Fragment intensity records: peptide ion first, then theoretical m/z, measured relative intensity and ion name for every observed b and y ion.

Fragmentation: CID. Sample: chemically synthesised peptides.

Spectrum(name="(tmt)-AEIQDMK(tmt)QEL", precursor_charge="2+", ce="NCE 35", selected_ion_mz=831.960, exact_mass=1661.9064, msms=[(301.207, 70, "b1"), (430.250, 300, "b2"), (543.334, 30, "b3"), (560.797, 90, "y7^2+"), (637.863, 50, "b7^2+"), (671.393, 50, "b4"), (701.892, 1000, "b8^2+"), (746.461, 30, "y4"), (766.413, 210, "b9^2+"), (786.419, 170, "b5"), (877.501, 110, "y5"), (992.528, 20, "y6"), (1120.587, 20, "y7"), (1233.671, 30, "y8"), (1362.714, 10, "y9")])

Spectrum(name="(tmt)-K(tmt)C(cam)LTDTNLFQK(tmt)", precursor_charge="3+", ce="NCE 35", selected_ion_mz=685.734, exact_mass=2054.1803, msms=[(294.218, 10, "b1^2+"), (374.233, 30, "b2^2+"), (376.276, 140, "y1"), (430.775, 60, "b3^2+"), (481.299, 50, "b4^2+"), (490.292, 40, "y6^2+"), (504.334, 230, "y2"), (538.812, 1000, "b5^2+"), (587.428, 10, "b1"), (589.336, 120, "b6^2+"), (598.330, 20, "y8^2+"), (646.358, 570, "b7^2+"), (651.403, 330, "y3"), (654.872, 40, "y9^2+"), (702.900, 420, "b8^2+"), (764.487, 80, "y4"), (776.434, 130, "b9^2+"), (840.463, 130, "b10^2+"), (878.530, 50, "y5"), (979.577, 220, "y6"), (1076.617, 30, "b5"), (1094.604, 10, "y7"), (1195.652, 20, "y8")])

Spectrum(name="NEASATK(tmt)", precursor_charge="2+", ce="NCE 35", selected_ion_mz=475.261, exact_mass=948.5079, msms=[(244.093, 820, "b2"), (315.130, 800, "b3"), (353.718, 80, "y5^2+"), (376.276, 960, "y1"), (402.162, 560, "b4"), (418.240, 190, "y6^2+"), (548.361, 800, "y3"), (574.247, 390, "b6"), (635.393, 1000, "y4"), (706.430, 890, "y5"), (835.472, 10, "y6")])